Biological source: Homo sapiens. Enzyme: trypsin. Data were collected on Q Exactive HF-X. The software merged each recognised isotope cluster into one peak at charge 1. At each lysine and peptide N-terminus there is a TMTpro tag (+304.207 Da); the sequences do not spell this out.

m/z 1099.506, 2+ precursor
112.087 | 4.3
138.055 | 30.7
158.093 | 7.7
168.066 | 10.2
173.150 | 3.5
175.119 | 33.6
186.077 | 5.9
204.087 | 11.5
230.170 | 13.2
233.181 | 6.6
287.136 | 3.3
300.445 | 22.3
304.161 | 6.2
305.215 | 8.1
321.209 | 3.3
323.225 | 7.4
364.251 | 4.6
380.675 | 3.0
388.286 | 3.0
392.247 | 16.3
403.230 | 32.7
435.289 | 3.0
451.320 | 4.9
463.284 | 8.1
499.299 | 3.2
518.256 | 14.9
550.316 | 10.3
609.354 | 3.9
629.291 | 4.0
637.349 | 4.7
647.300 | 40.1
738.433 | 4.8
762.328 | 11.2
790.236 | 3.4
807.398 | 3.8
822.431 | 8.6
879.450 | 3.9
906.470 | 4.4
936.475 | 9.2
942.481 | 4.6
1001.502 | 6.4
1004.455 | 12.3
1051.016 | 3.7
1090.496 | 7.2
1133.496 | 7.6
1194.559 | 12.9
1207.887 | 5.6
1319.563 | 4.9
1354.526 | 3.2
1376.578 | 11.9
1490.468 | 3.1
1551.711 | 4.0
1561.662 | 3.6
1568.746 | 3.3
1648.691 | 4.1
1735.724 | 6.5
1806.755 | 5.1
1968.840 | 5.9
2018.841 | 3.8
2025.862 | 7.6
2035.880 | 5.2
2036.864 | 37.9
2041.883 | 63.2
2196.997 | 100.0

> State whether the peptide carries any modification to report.
The answer is no.

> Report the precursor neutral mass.
A neutral mass of 2196.997 Da follows from (m/z − 1.00728) × 2.

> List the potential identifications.
SASSGQGGEELEDEDVER
Probability correct: 99%
Close rivals: none found

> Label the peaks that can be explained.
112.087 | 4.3 imm R-NH3
138.055 | 30.7 ?
158.093 | 7.7 y1-NH3
168.066 | 10.2 ?
173.150 | 3.5 ?
175.119 | 33.6 y1
186.077 | 5.9 ?
204.087 | 11.5 ?
230.170 | 13.2 ?
233.181 | 6.6 ?
287.136 | 3.3 y2-NH3
300.445 | 22.3 ?
304.161 | 6.2 y2
305.215 | 8.1 tag ion
321.209 | 3.3 ?
323.225 | 7.4 ?
364.251 | 4.6 a1
380.675 | 3.0 ?
388.286 | 3.0 ?
392.247 | 16.3 b1
403.230 | 32.7 y3
435.289 | 3.0 a2
451.320 | 4.9 ?
463.284 | 8.1 b2
499.299 | 3.2 ?
518.256 | 14.9 y4
550.316 | 10.3 b3
609.354 | 3.9 a4
629.291 | 4.0 y5-H2O
637.349 | 4.7 b4
647.300 | 40.1 y5
738.433 | 4.8 ?
762.328 | 11.2 y6
790.236 | 3.4 ?
807.398 | 3.8 ?
822.431 | 8.6 b6
879.450 | 3.9 b7
906.470 | 4.4 ?
936.475 | 9.2 b8
942.481 | 4.6 ?
1001.502 | 6.4 ?
1004.455 | 12.3 y8
1051.016 | 3.7 ?
1090.496 | 7.2 prec-H2O^2+
1133.496 | 7.6 y9
1194.559 | 12.9 b10
1207.887 | 5.6 ?
1319.563 | 4.9 y11
1354.526 | 3.2 ?
1376.578 | 11.9 y12
1490.468 | 3.1 ?
1551.711 | 4.0 b13
1561.662 | 3.6 y14
1568.746 | 3.3 ?
1648.691 | 4.1 y15
1735.724 | 6.5 y16
1806.755 | 5.1 y17
1968.840 | 5.9 ?
2018.841 | 3.8 ?
2025.862 | 7.6 ?
2035.880 | 5.2 ?
2036.864 | 37.9 ?
2041.883 | 63.2 ?
2196.997 | 100.0 ?

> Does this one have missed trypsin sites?
None present.

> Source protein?
Serine/threonine/tyrosine-interacting-like protein 2 (STYXL2, Q5VZP5), residues 374 to 391.

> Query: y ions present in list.
y1, y2, y3, y4, y5, y6, y8, y9, y11, y12, y14, y15, y16 and y17.

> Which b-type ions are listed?
b1, b2, b3, b4, b6, b7, b8, b10 and b13.